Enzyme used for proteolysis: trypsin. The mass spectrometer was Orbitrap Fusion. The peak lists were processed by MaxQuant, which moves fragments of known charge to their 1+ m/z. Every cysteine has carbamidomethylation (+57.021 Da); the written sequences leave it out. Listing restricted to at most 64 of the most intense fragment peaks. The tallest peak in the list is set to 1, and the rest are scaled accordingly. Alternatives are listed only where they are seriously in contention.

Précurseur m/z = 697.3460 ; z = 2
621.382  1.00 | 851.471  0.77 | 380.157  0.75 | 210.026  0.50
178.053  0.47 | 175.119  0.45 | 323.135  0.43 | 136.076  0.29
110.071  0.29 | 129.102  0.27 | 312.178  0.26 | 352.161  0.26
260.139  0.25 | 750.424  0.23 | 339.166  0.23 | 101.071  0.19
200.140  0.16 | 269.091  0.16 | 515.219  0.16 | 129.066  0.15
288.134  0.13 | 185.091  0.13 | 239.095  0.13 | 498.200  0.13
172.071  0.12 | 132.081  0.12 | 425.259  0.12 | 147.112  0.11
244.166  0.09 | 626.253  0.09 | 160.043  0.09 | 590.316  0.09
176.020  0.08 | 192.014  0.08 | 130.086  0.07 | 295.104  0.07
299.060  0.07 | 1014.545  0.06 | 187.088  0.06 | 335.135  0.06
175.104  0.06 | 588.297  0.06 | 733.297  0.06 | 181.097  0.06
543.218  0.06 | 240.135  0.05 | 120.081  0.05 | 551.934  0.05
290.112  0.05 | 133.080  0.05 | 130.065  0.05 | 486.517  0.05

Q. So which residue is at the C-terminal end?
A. The residue is arginine (R).

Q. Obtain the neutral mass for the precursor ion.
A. A neutral mass of 1392.677 Da follows from (m/z − 1.00728) × 2.

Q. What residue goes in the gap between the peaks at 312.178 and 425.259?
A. Difference 113.081, in line with leucine or isoleucine (L/I) (residue mass 113.084).

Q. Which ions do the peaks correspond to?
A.
  175.119 y1 +R
  312.178 y2 +H
  425.259 y3 +L
  621.382 y5 +PV
  750.424 y6 +E
  851.471 y7 +T
  323.135 b3 +[-17.0265]-QPN
  380.157 b4 +G
  543.218 b5 +Y
  626.253 b6-H2O
  181.097 a2
  352.161 a4
  172.071 NG internal
  335.135 NGY internal
  101.071 imm Q
  110.071 imm H
  136.076 imm Y

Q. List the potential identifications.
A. [-17.0265]-QPNGYTEPVLHR (99%)

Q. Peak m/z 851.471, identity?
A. For m/z 851.471, the assignment is y7: the last 7 residues (TEPVLHR), charge 1+.

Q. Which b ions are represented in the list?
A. b3, b4 and b5.

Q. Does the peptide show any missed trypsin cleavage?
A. There are none.